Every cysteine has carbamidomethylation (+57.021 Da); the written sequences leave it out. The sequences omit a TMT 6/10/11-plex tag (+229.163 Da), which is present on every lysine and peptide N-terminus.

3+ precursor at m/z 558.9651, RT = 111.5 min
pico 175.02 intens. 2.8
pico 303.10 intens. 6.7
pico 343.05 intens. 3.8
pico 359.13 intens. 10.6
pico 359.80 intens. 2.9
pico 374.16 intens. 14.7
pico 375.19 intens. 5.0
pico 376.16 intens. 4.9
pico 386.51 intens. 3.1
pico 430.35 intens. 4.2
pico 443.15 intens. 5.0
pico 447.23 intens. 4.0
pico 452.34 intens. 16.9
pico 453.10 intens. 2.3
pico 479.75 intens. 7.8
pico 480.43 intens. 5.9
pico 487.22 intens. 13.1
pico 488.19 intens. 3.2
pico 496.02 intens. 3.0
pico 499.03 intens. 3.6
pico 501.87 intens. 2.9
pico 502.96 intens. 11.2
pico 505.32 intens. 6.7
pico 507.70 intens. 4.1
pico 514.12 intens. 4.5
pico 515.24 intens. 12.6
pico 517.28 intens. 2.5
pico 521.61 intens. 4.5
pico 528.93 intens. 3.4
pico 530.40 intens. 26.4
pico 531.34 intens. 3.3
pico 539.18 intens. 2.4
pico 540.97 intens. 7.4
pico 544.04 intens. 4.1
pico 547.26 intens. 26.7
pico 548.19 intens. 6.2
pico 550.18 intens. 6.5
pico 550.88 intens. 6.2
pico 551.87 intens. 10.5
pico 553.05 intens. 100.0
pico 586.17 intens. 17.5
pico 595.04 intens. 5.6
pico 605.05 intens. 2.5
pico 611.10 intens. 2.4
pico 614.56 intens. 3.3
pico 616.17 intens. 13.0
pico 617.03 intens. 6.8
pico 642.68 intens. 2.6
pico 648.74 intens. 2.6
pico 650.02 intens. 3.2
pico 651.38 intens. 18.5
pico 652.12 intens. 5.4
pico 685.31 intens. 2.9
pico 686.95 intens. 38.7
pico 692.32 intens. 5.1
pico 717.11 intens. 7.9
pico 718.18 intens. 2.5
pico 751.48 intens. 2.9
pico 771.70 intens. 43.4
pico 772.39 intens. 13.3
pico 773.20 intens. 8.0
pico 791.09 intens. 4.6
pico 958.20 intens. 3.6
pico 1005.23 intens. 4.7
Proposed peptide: WLDQWTELAQR [high]
Modifications: only the fixed ones; Chemical formula: C74[13C]4H116N19[15N]O21; Calculated mass: 1673.8728 Da; Mass error: +0.4 ppm; Intensity explained: 50%; Bond coverage: 7 of 10; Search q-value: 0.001; Species: Mus musculus; Residues the ladder does not order: W1-Q4
Fragment annotation:
pico 175.02 intens. 2.8 <y1>
pico 303.10 intens. 6.7 <y2>
pico 343.05 intens. 3.8 <?>
pico 359.13 intens. 10.6 <y6^2>
pico 359.80 intens. 2.9 <?>
pico 374.16 intens. 14.7 <y3>
pico 375.19 intens. 5.0 <y3 13C>
pico 376.16 intens. 4.9 <?>
pico 386.51 intens. 3.1 <?>
pico 430.35 intens. 4.2 <?>
pico 443.15 intens. 5.0 <?>
pico 447.23 intens. 4.0 <?>
pico 452.34 intens. 16.9 <y7^2>
pico 453.10 intens. 2.3 <?>
pico 479.75 intens. 7.8 <b5^2>
pico 480.43 intens. 5.9 <?>
pico 487.22 intens. 13.1 <y4>
pico 488.19 intens. 3.2 <y4 13C>
pico 496.02 intens. 3.0 <?>
pico 499.03 intens. 3.6 <?>
pico 501.87 intens. 2.9 <?>
pico 502.96 intens. 11.2 <?>
pico 505.32 intens. 6.7 <?>
pico 507.70 intens. 4.1 <?>
pico 514.12 intens. 4.5 <?>
pico 515.24 intens. 12.6 <?>
pico 517.28 intens. 2.5 <?>
pico 521.61 intens. 4.5 <?>
pico 528.93 intens. 3.4 <?>
pico 530.40 intens. 26.4 <b6^2>
pico 531.34 intens. 3.3 <?>
pico 539.18 intens. 2.4 <?>
pico 540.97 intens. 7.4 <?>
pico 544.04 intens. 4.1 <?>
pico 547.26 intens. 26.7 <?>
pico 548.19 intens. 6.2 <?>
pico 550.18 intens. 6.5 <?>
pico 550.88 intens. 6.2 <?>
pico 551.87 intens. 10.5 <?>
pico 553.05 intens. 100.0 <precursor-H2O^3>
pico 586.17 intens. 17.5 <?>
pico 595.04 intens. 5.6 <?>
pico 605.05 intens. 2.5 <?>
pico 611.10 intens. 2.4 <?>
pico 614.56 intens. 3.3 <?>
pico 616.17 intens. 13.0 <y5 or a3>
pico 617.03 intens. 6.8 <?>
pico 642.68 intens. 2.6 <?>
pico 648.74 intens. 2.6 <?>
pico 650.02 intens. 3.2 <?>
pico 651.38 intens. 18.5 <b8^2>
pico 652.12 intens. 5.4 <?>
pico 685.31 intens. 2.9 <?>
pico 686.95 intens. 38.7 <b9^2>
pico 692.32 intens. 5.1 <?>
pico 717.11 intens. 7.9 <?>
pico 718.18 intens. 2.5 <?>
pico 751.48 intens. 2.9 <?>
pico 771.70 intens. 43.4 <?>
pico 772.39 intens. 13.3 <b4>
pico 773.20 intens. 8.0 <b4 13C>
pico 791.09 intens. 4.6 <?>
pico 958.20 intens. 3.6 <?>
pico 1005.23 intens. 4.7 <?>

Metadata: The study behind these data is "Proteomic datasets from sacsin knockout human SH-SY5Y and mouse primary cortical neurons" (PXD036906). Sample species: Mus musculus. The peptides come from proteins digested with trypsin. Fragmentation: CID. Expect fragment mass errors of up to 0.5 m/z.